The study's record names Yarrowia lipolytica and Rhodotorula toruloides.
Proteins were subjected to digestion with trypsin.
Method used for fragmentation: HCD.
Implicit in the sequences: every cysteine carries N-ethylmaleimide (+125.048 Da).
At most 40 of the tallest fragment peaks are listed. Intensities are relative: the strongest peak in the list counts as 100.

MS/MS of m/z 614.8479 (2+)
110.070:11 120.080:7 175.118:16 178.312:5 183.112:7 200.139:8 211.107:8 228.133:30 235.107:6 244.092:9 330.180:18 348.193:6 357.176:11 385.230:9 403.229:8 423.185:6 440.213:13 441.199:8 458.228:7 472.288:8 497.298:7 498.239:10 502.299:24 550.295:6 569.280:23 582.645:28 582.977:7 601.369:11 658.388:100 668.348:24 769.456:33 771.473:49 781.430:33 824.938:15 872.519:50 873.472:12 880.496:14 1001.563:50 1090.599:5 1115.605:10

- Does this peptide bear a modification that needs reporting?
  No, none.

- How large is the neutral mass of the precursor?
  Applying (m/z − 1.00728) × 2 yields 1227.681 Da.

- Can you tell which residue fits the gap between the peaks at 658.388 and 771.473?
  The spacing of 113.085 matches leucine or isoleucine (L/I), whose residue mass is 113.084.

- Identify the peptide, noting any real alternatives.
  {"LNETLGVVIDR": "99%"}

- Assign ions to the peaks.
  y(1) 175.118
y(3) 403.229
y(4) 502.299
y(5) 601.369
y(6) 658.388
y(7) 771.473
y(8) 872.519
y(9) 1001.563
y(10) 1115.605
b(2) 228.133
b(3) 357.176
b(4) 458.228
b(2)-NH3 211.107
b(4)-H2O 440.213
b(4)-NH3 441.199
a(2) 200.139
NE internal 244.092

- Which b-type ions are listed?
  b2, b3 and b4.